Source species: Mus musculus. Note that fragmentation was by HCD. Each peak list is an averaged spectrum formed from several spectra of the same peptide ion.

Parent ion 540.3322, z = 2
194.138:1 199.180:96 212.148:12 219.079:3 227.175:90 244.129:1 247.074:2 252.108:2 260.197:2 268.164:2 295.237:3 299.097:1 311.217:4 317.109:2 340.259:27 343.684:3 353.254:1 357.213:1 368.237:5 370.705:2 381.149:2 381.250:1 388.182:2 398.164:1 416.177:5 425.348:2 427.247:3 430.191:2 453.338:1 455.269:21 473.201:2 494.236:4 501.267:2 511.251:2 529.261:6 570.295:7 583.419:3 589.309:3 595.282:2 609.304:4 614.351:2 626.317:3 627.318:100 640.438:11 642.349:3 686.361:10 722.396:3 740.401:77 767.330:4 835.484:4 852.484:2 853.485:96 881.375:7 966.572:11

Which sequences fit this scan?
LLLLGSGPGPR 99%

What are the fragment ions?
570.30 is y6+ | 627.32 is y7+ | 740.40 is y8+ | 370.71 is y8++ | 853.49 is y9+ | 427.25 is y9++ | 966.57 is y10+ | 227.18 is b2+ | 340.26 is b3+ | 453.34 is b4+ | 609.30 is y7-H2O+ | 722.40 is y8-H2O+ | 835.48 is y9-H2O+ | 199.18 is a2+ | 425.35 is a4+

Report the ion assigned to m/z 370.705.
The m/z 370.705 peak is y8++, meaning the last 8 residues (LGSGPGPR), charge 2+.

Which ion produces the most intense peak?
The annotation at m/z 627.318 is y7+, which stands for the last 7 residues (GSGPGPR), charge 1+.

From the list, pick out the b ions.
b2, b3 and b4.

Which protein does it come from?
VIP36-like protein (Lman2l, P59481), residues 29 to 39.